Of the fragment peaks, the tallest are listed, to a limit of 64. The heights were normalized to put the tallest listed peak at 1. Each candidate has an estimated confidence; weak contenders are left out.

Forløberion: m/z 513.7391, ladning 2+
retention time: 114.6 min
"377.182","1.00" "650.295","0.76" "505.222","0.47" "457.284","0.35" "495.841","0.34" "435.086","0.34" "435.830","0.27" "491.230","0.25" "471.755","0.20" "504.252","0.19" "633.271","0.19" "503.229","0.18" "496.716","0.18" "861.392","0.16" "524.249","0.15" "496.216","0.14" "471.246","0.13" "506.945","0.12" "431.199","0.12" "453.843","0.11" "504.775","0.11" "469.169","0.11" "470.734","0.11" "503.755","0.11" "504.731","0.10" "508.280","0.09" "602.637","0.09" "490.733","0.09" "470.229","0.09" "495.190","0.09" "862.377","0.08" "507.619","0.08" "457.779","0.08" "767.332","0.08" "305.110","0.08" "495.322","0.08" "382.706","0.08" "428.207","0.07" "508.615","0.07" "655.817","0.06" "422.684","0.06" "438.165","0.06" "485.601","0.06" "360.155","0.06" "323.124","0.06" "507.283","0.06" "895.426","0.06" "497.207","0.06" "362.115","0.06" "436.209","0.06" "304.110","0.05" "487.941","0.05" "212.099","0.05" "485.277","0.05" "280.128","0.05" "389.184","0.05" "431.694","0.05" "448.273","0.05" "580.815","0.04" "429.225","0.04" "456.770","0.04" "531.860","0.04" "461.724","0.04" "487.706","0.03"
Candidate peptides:
1. MKENFPNF (very high)
Chemical formula: C47H67N11O13S | Matched intensity: 40% | Cleavages seen: 7 of 7 | Observed mass: 1025.464 Da
Fragment matches: 377.182 = y3+, 650.295 = b5+, 505.222 = precursor-NH3++, 633.271 = b5-NH3+, 503.229 = b4+, 861.392 = b7+, 524.249 = y4+, 431.199 = b7++, 504.731 = precursor-H2O++, 767.332 = y6+, 422.684 = b7-NH3++, 360.155 = y3-NH3+, 895.426 = y7+, 280.128 = y2+, 389.184 = b3+

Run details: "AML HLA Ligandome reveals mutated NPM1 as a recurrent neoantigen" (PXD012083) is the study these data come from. Organism(s): Homo sapiens. Sample details: material: peripheral blood mononuclear cells; clinical group: acute myeloid leukemia; extract: HLA-bound peptides (immunoprecipitation). Keep in mind that nobody digested this sample with a protease before measuring it. Ions fragmented via CID.